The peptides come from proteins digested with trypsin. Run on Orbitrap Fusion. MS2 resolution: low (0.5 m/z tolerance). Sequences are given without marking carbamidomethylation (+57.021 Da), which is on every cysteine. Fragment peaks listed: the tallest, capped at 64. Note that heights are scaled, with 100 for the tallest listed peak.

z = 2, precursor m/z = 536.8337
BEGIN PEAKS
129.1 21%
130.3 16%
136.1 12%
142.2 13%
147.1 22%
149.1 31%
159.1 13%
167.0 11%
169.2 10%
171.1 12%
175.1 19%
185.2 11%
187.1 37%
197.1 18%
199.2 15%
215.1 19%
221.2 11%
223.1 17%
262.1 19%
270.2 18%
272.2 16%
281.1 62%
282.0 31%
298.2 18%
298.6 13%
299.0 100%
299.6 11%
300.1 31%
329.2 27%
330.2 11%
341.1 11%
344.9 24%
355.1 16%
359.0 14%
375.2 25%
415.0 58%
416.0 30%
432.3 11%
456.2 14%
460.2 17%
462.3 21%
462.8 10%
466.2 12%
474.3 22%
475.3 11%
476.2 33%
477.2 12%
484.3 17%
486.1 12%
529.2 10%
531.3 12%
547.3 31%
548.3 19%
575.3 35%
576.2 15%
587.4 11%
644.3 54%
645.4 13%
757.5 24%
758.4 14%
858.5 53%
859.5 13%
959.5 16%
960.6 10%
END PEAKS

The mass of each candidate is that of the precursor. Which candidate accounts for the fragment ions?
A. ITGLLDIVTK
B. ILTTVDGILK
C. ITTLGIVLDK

C. Count the b and y ions that match: 8 for A, 3 for B and 11 for C.

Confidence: 0.99
Fragment assignments: {"147.1": "y1", "187.1": "a2", "197.1": "b2-H2O", "215.1": "b2", "262.1": "y2", "298.2": "b3-H2O", "375.2": "y3", "456.2": "y4-H2O", "474.3": "y4", "587.4": "y5", "644.3": "y6", "645.4": "y6 isotope", "757.5": "y7", "758.4": "y7 isotope", "858.5": "y8", "859.5": "y8 isotope", "959.5": "y9", "960.6": "y9 isotope"}